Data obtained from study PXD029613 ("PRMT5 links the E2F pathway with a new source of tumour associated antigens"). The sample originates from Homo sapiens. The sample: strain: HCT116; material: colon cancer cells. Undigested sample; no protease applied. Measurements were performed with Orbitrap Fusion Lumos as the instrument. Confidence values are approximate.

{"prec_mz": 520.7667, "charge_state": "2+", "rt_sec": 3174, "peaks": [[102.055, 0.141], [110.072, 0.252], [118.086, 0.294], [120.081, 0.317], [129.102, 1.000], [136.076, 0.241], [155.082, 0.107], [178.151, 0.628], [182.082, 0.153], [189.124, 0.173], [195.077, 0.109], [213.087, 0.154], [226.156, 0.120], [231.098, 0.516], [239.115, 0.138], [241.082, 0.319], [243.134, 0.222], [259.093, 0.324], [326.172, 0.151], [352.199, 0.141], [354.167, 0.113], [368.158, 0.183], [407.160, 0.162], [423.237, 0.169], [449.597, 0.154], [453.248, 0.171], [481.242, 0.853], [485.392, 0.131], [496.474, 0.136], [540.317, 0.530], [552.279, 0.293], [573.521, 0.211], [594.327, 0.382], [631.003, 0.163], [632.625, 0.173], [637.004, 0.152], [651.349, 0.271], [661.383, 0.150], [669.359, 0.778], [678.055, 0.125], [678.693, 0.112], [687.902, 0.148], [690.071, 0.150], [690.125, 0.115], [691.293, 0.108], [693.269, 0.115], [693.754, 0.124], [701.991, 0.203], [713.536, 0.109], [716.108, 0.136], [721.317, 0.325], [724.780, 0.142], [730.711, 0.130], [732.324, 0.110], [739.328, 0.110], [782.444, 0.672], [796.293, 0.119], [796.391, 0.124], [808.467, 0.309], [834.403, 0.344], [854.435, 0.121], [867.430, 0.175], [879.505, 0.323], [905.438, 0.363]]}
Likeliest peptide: EEIETHIAV
Probability: 99%
Mods: none; Chemical formula: C45H73N11O17; Theoretical neutral mass: 1039.5186 Da; Explained intensity: 44%; Bond coverage: 6 of 8; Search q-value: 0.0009
Annotated peaks: y1 at 118.086; y2 at 189.124; y5 at 540.317; y6 at 669.359; y7 at 782.444; b2 at 259.093; b6 at 739.328; y6-H2O at 651.349; b2-H2O at 241.082; b3-H2O at 354.167; b6-H2O at 721.317; b7-H2O at 834.403; b8-H2O at 905.438; a1 at 102.055; a2 at 231.098; internal THI at 352.199; internal ETH at 368.158; internal THIA at 423.237; internal IETH at 481.242; immonium H at 110.072